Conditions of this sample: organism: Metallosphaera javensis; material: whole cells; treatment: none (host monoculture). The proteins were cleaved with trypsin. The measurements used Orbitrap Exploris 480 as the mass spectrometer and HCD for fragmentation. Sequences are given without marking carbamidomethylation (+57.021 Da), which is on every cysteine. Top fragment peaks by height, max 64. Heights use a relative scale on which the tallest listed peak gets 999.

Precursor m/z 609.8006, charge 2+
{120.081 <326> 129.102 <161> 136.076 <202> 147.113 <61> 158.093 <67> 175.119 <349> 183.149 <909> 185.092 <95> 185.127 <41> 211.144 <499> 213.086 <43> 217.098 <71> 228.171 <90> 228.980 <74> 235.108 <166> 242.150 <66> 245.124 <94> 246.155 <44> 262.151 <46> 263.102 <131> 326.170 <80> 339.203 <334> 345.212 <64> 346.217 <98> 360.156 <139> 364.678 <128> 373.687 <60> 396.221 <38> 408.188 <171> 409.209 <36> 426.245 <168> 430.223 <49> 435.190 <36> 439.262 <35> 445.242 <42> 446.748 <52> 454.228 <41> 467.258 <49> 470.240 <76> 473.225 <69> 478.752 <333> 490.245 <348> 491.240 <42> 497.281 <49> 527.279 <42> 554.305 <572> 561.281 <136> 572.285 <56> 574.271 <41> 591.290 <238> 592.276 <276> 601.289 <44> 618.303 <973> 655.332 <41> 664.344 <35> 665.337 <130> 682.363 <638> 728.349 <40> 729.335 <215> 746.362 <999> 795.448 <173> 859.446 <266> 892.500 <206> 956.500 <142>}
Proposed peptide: FDPLQGAPM[+15.9949]AR
Match probability: 99%
Elemental formula: C53H83N15O16S
Precursor error: +0.3 ppm
Intensity explained: 77%
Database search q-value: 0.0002
Observed mass: 1217.587 Da
Order taken from the database: F1-D2, P8-M9
Interpreted peaks:
| m/z | ion |
|---|---|
| 175.119 | y1 +R |
| 246.155 | y2 +A |
| 490.245 | y4 +PM[+15.9949] |
| 561.281 | y5 +A |
| 618.303 | y6 +G |
| 746.362 | y7 +Q |
| 373.687 | y7^2+ |
| 859.446 | y8 +L |
| 430.223 | y8^2+ |
| 956.500 | y9 +P |
| 478.752 | y9^2+ |
| 263.102 | b2 +FD |
| 360.156 | b3 +P |
| 158.093 | y1-NH3 |
| 426.245 | y4-CH4SO |
| 497.281 | y5-CH4SO |
| 554.305 | y6-CH4SO |
| 682.363 | y7-CH4SO |
| 729.335 | y7-NH3 |
| 795.448 | y8-CH4SO |
| 892.500 | y9-CH4SO |
| 470.240 | y9-NH3^2+ |
| 235.108 | a2 |
| 183.149 | PL-CO internal |
| 185.092 | DP-CO internal |
| 211.144 | PL internal |
| 213.086 | DP internal |
| 242.150 | LQ internal |
| 326.170 | DPL internal |
| 339.203 | PLQ internal |
| 396.221 | PLQG internal |
| 454.228 | DPLQ internal |
| 467.258 | PLQGA internal |
| 120.081 | imm F |